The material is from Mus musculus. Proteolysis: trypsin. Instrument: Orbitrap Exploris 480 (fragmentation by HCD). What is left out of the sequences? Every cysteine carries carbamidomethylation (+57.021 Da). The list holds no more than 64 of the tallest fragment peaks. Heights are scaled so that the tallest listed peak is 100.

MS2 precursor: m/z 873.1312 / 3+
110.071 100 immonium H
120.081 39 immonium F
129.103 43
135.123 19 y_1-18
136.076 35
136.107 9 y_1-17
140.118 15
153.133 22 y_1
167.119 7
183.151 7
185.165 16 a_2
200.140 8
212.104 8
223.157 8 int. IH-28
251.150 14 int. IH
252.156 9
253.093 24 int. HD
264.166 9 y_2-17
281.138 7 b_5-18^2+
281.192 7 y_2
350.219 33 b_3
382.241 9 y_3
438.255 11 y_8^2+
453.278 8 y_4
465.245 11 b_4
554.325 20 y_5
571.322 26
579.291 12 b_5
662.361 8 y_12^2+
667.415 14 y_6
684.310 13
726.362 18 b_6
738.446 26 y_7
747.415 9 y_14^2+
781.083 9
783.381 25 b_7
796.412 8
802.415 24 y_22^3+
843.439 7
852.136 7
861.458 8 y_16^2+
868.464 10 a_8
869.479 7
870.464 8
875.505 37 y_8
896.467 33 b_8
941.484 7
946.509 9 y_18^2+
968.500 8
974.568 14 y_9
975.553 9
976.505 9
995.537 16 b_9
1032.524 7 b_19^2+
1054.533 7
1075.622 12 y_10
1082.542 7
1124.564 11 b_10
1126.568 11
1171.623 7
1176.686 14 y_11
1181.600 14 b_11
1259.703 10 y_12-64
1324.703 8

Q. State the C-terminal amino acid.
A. Lysine, i.e. K.

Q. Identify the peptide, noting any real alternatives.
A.
  VIHDNFGIVEGLM(ox)TTVHAITATQK(+6) (confidence 0.99)